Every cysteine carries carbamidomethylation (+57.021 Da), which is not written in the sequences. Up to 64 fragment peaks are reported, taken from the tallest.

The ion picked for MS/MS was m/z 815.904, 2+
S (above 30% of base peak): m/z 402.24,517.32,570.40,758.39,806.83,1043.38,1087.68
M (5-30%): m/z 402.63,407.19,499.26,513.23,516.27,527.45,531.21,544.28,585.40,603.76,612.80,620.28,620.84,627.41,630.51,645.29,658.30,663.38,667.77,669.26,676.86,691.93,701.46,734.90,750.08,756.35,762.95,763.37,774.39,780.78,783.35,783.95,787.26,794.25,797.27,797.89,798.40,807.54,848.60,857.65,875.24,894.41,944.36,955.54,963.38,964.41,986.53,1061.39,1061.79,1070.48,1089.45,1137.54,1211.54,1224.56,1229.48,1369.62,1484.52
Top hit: DYGAHTETSVPALAAK
Reliability: very high
Other contenders: n/a
Modified residues: none | Share of listed intensity explained: 62% | Neutral mass: 1629.793 Da
Ion assignments: y4 402.24, b4 407.19, a5 516.27, b5 544.28, y6 570.40, y12(2+) 612.80, b6-18 627.41, b6 645.29, y7 669.26, y14(2+) 676.86, b7-18 or y8 756.35, y15(2+) 758.39, b7 774.39, precursor-18(2+) 806.83, y9 857.65, b8 875.24, b9-18 944.36, y10 986.53, b10-18 1043.38, b10 1061.39, y11-17 1070.48, y11 1087.68, b12-18 1211.54, y12 1224.56, b12 1229.48, b15 1484.52

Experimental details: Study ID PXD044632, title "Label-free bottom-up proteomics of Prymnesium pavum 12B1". The sample comes from Prymnesium parvum. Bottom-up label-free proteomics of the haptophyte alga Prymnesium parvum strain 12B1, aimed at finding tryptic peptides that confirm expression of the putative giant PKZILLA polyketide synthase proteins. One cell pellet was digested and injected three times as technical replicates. Sample conditions: strain: 12B1; material: lyophilized cell pellet; extract: tryptic peptides (urea/SDS lysate). Protease: trypsin. Acquisition details: instrument Orbitrap Fusion, fragmentation CID. Low-resolution MS/MS; allow 0.5 m/z on fragment masses.